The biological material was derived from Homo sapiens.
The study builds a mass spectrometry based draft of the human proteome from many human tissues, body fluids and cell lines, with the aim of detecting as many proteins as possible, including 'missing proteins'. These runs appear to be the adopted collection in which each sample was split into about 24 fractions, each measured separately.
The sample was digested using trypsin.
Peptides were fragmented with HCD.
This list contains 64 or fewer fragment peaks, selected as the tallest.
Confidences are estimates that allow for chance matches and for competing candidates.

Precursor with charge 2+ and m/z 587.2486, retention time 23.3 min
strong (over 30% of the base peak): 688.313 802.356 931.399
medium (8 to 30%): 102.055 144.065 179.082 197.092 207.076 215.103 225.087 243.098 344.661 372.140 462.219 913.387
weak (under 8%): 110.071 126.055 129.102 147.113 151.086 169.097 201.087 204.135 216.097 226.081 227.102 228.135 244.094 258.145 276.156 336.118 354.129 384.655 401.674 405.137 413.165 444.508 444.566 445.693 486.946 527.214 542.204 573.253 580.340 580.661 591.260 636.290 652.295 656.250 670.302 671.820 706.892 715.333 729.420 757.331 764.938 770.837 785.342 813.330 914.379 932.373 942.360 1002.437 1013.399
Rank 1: [Acetyl]-EAENPEGEEK
Confidence in the match: very high, 99%
PTMs: acetylation on the N-terminus
Formula: C47H72N12O23
Calculated monoisotopic mass: 1172.4833 Da
Precursor mass error: -0.6 ppm
Protein match: Hepatoma-derived growth factor (HDGF, P51858)
Protein positions: 171-180
Taxon: Homo sapiens
Precursor neutral mass: 1172.483 Da
Stretches of unproven order: G7-E8
Identified fragments: 102.055 = immonium E; 129.102 = y1-H2O; 144.065 = a1; 147.113 = y1; 201.087 = internal AE; 215.103 = a2; 216.097 = internal EN-CO; 225.087 = b2-H2O; 226.081 = internal EN-H2O; 227.102 = internal PE; 243.098 = b2; 244.094 = internal EN; 258.145 = y2-H2O; 276.156 = y2; 344.661 = y6 2+; 354.129 = b3-H2O; 372.140 = b3; 413.165 = internal PEGE; 462.219 = y4; 573.253 = y5-H2O; 591.260 = y5; 670.302 = y6-H2O; 688.313 = y6; 802.356 = y7; 913.387 = y8-H2O; 914.379 = y8-NH3; 931.399 = y8; 1002.437 = y9